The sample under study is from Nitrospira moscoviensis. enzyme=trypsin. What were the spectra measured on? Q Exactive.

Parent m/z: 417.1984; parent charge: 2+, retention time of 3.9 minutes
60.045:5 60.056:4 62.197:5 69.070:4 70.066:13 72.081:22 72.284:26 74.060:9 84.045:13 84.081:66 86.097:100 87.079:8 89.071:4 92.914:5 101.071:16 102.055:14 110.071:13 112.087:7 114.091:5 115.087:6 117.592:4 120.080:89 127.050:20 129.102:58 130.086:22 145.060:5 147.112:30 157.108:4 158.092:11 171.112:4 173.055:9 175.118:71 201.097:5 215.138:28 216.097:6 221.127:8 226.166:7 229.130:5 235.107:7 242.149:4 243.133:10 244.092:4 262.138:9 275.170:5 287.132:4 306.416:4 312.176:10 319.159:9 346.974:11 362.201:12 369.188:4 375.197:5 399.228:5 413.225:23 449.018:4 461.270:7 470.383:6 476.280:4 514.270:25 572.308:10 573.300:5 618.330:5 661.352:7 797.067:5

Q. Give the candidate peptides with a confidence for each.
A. GDFTTHR (secure, 99%)

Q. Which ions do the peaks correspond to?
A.
ion	m/z
y1	175.118
y2	312.176
y3	413.225
y4	514.270
b2	173.055
y1-H2O	157.108
y1-NH3	158.092
a2	145.060
imm T	74.060
imm H	110.071
imm R-NH3	112.087
imm F	120.080

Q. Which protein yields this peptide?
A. Putative Heavy metal efflux system, membrane fusion protein (NITMOv2_2615, A0A0K2GDK0), residues 108 to 114.

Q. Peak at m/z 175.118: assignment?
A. The ion y1 gives the peak at m/z 175.118; it corresponds to the last residue (R), charge 1+.

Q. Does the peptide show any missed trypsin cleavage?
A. No missed sites.

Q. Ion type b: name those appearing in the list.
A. b2.